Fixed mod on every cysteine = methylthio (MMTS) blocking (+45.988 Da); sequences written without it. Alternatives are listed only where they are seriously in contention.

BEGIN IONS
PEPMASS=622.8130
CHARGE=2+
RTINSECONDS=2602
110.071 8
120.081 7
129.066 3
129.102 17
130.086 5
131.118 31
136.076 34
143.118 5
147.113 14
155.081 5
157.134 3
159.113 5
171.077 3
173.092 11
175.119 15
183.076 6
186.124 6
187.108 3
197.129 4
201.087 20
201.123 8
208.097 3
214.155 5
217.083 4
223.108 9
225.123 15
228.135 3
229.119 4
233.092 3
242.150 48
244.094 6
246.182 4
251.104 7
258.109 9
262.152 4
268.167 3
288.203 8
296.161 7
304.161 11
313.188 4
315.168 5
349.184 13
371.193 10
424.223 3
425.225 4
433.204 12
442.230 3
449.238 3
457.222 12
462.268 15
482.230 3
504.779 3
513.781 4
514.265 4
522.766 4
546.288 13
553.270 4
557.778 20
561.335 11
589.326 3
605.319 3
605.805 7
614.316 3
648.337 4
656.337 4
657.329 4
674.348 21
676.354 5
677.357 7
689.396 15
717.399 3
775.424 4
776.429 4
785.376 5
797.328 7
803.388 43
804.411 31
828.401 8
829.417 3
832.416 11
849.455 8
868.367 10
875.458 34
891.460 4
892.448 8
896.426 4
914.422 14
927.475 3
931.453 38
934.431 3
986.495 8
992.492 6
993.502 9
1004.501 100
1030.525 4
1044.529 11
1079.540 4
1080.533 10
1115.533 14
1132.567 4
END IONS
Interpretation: EALQEQLEER
Chance of being right: 0.99
Alternatives: none
Modified residues: none | Calculated mass: 1243.6044 Da | Explained intensity: 25% | Bonds covered: 8 of 9 | From protein: Golgin subfamily A member 4 (Golga4, Q5U4E6) | Taxon: Rattus norvegicus | Observed mass: 1243.611 Da | Order taken from the database: E1-A2
Peak labels: 173.092 a(2), 175.119 y(1), 183.076 b(2)-H2O, 201.087 b(2), 296.161 b(3)-H2O, 304.161 y(2), 313.188 internal-ALQ, 424.223 b(4)-H2O, 433.204 y(3), 442.230 b(4), 457.222 y(7)-H2O^2, 522.766 y(8)^2, 546.288 y(4), 656.337 y(5)-H2O, 674.348 y(5), 785.376 y(6)-H2O, 803.388 y(6), 914.422 y(7)-NH3, 931.453 y(7), 1044.529 y(8)
Probably co-isolated: LQEADQVLSSR [z=2] - 242.150 b(2), 262.152 y(2), 349.184 y(3), 371.193 b(3), 462.268 y(4), 561.335 y(5), 689.396 y(6), 875.458 y(8), 1004.501 y(9)

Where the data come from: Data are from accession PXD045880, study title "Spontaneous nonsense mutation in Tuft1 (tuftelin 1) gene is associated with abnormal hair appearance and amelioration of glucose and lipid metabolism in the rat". This sample is of Rattus norvegicus origin. Conditions of this sample: strain: BXH6 recombinant inbred; material: liver; genotype: Tuft1 nonsense mutant. Digest: trypsin. Mass spectrometer Orbitrap Exploris 480, fragmentation HCD.